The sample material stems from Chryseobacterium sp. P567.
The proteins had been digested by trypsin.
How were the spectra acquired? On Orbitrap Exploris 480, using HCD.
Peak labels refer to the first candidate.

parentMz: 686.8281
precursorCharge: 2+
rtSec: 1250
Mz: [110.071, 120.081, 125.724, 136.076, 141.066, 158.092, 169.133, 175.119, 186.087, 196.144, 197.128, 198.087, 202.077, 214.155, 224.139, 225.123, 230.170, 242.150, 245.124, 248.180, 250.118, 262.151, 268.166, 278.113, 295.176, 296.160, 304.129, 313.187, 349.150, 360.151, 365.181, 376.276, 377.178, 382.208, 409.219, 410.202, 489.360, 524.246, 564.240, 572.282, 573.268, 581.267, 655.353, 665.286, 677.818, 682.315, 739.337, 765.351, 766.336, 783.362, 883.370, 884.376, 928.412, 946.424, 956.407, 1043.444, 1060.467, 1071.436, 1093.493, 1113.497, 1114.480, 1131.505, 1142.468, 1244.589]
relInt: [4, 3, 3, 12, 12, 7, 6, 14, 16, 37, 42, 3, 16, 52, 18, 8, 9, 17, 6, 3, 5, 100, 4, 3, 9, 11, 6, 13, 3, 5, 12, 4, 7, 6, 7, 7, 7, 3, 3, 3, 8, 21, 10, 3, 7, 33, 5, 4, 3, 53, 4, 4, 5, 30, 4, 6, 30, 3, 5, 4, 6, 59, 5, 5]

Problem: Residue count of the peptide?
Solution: The peptide is 12 residues long.

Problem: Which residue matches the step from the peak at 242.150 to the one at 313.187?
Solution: Subtraction gives 71.037, which matches the residue mass of alanine (A) (71.037).

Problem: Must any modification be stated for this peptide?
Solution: Nope.

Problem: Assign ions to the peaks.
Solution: 262.151 is y2+, 1131.505 is y10+, 783.362 is y7+, 214.155 is a2+, 682.315 is y6+, 1060.467 is y9+, 946.424 is y8+, 581.267 is y5+, 224.139 is b2-H2O+, 242.150 is b2+, 186.087 is internal AN, 175.119 is y1+, 313.187 is b3+, 136.076 is Imm-Y, 296.160 is b3-NH3+, 295.176 is b3-H2O+, 573.268 is b5-NH3+, 225.123 is b2-NH3+, 409.219 is b4-H2O+, 677.818 is precursor-H2O++, 158.092 is y1-NH3+, 410.202 is b4-NH3+, 377.178 is y3+, 1043.444 is y9-NH3+, 1114.480 is y10-NH3+, 245.124 is y2-NH3+, 1093.493 is b10-H2O+, 360.151 is y3-NH3+, 1244.589 is y11+, 250.118 is internal NY-CO, 928.412 is y8-H2O+, 765.351 is y7-H2O+, 1113.497 is y10-H2O+, 524.246 is y4+, 278.113 is internal NY, 120.081 is Imm-F, 349.150 is internal ANY, 564.240 is y5-NH3+, 572.282 is b5-H2O+, 766.336 is y7-NH3+, 665.286 is y6-NH3+

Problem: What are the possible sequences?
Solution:
#1 QLANYTTGFDSR | 99%

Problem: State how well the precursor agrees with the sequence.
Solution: Expected m/z 686.8282; deviation -0.2 ppm.

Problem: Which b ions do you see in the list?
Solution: b2 and b3.

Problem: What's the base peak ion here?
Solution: The peak at m/z 262.151 belongs to y2+, i.e. the last 2 residues (SR), charge 1+.